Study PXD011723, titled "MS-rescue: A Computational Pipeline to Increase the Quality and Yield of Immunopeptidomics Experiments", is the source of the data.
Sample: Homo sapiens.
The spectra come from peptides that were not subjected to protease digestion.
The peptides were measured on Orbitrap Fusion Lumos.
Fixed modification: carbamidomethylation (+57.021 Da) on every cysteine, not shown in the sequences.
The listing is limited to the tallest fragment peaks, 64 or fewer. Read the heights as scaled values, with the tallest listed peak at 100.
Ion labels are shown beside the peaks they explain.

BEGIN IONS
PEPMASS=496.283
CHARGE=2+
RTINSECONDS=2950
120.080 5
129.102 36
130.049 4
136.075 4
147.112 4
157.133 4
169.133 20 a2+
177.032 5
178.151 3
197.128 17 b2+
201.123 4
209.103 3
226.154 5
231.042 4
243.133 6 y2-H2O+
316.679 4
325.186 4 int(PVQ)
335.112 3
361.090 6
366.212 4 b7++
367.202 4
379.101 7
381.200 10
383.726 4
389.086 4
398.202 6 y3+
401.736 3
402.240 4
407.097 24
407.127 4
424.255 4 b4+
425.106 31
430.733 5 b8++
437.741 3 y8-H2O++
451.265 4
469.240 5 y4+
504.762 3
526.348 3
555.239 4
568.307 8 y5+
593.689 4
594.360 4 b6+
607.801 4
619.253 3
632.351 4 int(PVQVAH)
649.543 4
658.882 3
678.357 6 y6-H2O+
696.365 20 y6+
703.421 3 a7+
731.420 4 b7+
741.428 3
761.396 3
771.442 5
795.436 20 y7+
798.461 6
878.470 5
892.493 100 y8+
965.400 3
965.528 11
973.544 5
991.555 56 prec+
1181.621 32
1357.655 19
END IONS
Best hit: VPVQVAHEL - 0.99
Modified residues: none | Formula: C45H74N12O13 | Bonds covered: 8 of 8 | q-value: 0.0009 | Species: Homo sapiens | Order not shown by the fragments: none